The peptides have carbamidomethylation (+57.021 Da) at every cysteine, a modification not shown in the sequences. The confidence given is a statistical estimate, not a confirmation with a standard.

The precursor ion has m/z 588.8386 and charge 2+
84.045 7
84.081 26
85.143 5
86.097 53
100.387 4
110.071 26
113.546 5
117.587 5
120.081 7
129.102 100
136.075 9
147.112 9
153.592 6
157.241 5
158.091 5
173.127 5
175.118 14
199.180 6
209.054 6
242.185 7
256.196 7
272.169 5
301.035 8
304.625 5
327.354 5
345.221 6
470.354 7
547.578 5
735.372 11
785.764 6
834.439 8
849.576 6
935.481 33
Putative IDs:
#1 IKTVNFEGLR (99%)
Share of listed intensity explained: 42% | Source protein: Outer membrane protein assembly factor BamA (NITMOv2_3540, A0A0K2GH52) | Residues: 196-205 | Organism: Nitrospira moscoviensis
Peak annotations: y1 at 175.118; y3 at 345.221; y6 at 735.372; y7 at 834.439; y8 at 935.481; b2 at 242.185; y1-17 at 158.091; immonium E-18 at 84.045; immonium K-17 at 84.081; immonium L/I at 86.097; immonium F at 120.081

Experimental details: Species of origin: Nitrospira moscoviensis. Recorded for this sample: run type: fraction series; strain: M-1; genome: NZ_CP011801.1; material: cells; medium: NOB mineral salts medium with nitrite; setting: membrane bioreactor, steady state; extract: soluble protein fraction, high pH reversed-phase fractionated; fraction: high pH fraction 6. The proteins underwent trypsin digestion. Acquisition instrument: Q Exactive.